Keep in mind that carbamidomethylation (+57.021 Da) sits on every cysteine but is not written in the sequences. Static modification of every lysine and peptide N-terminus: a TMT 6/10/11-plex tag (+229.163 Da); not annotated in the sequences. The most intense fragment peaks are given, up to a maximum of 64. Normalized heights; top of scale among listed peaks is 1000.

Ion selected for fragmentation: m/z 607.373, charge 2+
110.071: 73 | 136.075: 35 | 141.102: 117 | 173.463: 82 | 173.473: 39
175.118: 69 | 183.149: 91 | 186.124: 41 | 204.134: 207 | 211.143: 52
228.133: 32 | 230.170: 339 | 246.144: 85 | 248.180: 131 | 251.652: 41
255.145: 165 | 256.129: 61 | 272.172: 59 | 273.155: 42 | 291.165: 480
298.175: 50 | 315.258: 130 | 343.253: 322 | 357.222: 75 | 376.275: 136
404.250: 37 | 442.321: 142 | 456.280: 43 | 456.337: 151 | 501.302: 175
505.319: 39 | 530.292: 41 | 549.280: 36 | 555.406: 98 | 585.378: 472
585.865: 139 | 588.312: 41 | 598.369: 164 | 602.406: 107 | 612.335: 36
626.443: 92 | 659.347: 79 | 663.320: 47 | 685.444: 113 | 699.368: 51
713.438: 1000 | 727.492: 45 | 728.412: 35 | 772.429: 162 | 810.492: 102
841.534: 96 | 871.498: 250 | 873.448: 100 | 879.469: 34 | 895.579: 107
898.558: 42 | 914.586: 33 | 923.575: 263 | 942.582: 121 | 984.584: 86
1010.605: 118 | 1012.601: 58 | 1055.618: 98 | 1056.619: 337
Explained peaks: 175.118 = y1; 230.170 = whole tag; 255.145 = y2-17; 256.129 = GTP internal; 272.172 = y2; 315.258 = a1; 343.253 = b1; 442.321 = b2; 555.406 = b3; 588.312 = y6; 598.369 = prec-18(2+); 626.443 = b4; 659.347 = y7; 727.492 = b5; 772.429 = y8; 841.534 = b7; 871.498 = y9; 914.586 = a8; 942.582 = b8
Assignment: LVLATGGTPR, probability 99%
Molecular formula: C51[13C]4H97N14[15N]O15; Theoretical neutral mass: 1212.7393 Da; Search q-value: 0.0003; Protein's organism: Chaetomium thermophilum; Stretches of unproven order: none

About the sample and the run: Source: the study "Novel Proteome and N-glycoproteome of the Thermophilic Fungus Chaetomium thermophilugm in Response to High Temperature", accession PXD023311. Source species: Thermochaetoides thermophila. Sample details: strain: CGMCC 3.17990; material: mycelium; medium: CCM medium; time: 3 days growth; temperature: 30, 50 and 55 °C mixed in one TMT set; fraction: 18. Proteolysis was carried out with trypsin. Instrument: Q Exactive Plus, HCD.